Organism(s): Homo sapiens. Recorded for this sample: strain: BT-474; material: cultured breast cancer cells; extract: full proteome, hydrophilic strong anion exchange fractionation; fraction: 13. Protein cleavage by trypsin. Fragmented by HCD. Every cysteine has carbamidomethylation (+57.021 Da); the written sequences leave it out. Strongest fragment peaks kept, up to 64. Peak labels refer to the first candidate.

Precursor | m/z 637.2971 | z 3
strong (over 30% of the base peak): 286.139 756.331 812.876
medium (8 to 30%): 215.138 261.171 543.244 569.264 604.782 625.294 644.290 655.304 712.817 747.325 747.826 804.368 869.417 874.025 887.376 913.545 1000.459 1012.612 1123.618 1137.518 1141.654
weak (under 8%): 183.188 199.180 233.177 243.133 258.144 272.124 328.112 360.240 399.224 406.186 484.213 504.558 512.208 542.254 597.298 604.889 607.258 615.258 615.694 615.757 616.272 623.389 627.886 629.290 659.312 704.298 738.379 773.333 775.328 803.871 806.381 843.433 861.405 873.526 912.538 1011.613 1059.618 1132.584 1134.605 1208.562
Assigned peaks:
y3 406.186
y4 543.244
y4(2+) 272.124
y5 644.290
y6 773.333
y7 887.376
y8 1000.459
y9 1137.518
y9(2+) 569.264
y10 1208.562
y10(2+) 604.782
y11(2+) 655.304
y12(2+) 712.817
y13(2+) 756.331
y13(3+) 504.558
y14(2+) 812.876
y14(3+) 542.254
y15(2+) 869.417
b2 286.139
b3 399.224
y12-NH3(2+) 704.298
y13-H2O(2+) 747.325
y13-NH3(2+) 747.826
y14-H2O(2+) 803.871
y14-NH3(2+) 804.368
a2 258.144
Ranking:
  [Carbamyl]-ELLSDTAHLNETHCAR (very strong, 99%)
Modifications: carbamylation on the N-terminus | Precursor mass error: -2.8 ppm | Bonds covered: 13 of 15